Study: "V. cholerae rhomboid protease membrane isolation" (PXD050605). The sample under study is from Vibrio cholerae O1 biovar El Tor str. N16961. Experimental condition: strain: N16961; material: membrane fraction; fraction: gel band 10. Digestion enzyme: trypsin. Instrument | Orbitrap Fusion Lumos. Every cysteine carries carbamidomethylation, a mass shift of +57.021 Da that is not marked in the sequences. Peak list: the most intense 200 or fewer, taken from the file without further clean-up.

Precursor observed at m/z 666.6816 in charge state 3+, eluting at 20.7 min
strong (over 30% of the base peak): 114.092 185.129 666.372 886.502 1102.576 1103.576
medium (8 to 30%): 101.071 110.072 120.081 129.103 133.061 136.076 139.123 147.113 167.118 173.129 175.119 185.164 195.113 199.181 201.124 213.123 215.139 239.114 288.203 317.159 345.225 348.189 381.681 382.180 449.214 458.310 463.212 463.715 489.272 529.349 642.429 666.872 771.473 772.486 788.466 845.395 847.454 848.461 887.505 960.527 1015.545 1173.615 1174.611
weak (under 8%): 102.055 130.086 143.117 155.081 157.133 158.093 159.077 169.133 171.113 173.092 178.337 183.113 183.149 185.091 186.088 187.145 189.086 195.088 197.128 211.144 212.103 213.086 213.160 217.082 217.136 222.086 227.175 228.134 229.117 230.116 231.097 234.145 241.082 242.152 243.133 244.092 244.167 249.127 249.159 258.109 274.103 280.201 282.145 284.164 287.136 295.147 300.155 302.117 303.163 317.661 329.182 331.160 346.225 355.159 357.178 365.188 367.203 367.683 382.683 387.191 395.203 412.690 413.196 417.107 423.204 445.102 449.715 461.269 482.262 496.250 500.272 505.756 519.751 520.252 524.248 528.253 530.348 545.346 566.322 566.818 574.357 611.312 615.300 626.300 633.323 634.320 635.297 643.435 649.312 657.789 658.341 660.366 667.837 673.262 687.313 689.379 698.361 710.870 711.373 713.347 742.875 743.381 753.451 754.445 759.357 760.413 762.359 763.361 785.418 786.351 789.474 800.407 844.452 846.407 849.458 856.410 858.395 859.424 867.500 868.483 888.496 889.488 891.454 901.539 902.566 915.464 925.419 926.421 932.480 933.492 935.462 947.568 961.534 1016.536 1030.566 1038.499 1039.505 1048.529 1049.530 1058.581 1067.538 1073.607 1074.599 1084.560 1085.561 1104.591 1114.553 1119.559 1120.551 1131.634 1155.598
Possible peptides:
1. THGVTHEYLLSADLINSK	firm, 99%
Molecular formula: C88H140N24O29; Precursor error: +0.6 ppm; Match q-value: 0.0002; Source protein: DNA gyrase subunit B (gyrB, Q9KVX3); Position in protein: 669-686; Neutral mass: 1997.023 Da; Residues the ladder does not order: T1-H2, G3-V4
Fragment ions: {"102.055": "imm E", "110.072": "imm H", "129.103": "y1-H2O", "130.086": "y1-NH3", "136.076": "imm Y", "147.113": "y1", "234.145": "y2", "239.114": "b2", "274.103": "internal-SAD", "300.155": "internal-ADL", "317.159": "b6++", "317.661": "b6++ M+1", "331.160": "y3-NH3", "348.189": "y3", "381.681": "b7++", "382.180": "b7++ M+1", "382.683": "b7++ M+2", "395.203": "b4", "461.269": "y4", "463.212": "b8++", "463.715": "b8++ M+1", "496.250": "b5", "519.751": "b9++", "520.252": "b9++ M+1", "574.357": "y5", "615.300": "b6-H2O", "633.323": "b6", "689.379": "y6", "760.413": "y7", "762.359": "b7", "763.361": "b7 M+1", "847.454": "y8", "848.461": "y8 M+1", "849.458": "y8 M+2", "925.419": "b8", "926.421": "b8 M+1", "960.527": "y9", "961.534": "y9 M+1", "1038.499": "b9", "1039.505": "b9 M+1", "1073.607": "y10"}